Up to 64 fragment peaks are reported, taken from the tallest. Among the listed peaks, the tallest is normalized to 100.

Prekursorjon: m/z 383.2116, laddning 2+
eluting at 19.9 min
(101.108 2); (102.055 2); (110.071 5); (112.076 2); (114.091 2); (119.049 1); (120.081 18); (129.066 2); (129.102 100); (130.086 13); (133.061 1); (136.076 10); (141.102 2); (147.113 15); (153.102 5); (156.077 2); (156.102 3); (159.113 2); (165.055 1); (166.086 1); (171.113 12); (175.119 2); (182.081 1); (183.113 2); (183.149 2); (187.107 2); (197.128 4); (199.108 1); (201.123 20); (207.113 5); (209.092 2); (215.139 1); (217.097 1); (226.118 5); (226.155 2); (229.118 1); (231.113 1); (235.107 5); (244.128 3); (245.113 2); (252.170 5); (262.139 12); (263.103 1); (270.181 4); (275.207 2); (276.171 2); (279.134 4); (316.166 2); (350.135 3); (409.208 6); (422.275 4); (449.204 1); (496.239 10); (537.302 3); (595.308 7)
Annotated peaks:
Imm-K	101.108
Imm-E	102.055
y1-H2O+	129.102
y1-NH3+	130.086
Imm-Y	136.076
y1+	147.113
b2-H2O+	153.102
b2+	171.113
b3-H2O+	252.170
b3+	270.181
YGE internal	350.135
VYGE internal	449.204
y4+	496.239
y5+	595.308
Best match: GIVYGEK
ID confidence: 70%
Next best: anything else (30%)
Neutral mass: 764.409 Da

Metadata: Origin (species): Equus caballus. Conditions of this sample: material: synovial fluid; extract: ProteoMiner depleted. Digest: trypsin. Instrument used: Q Exactive.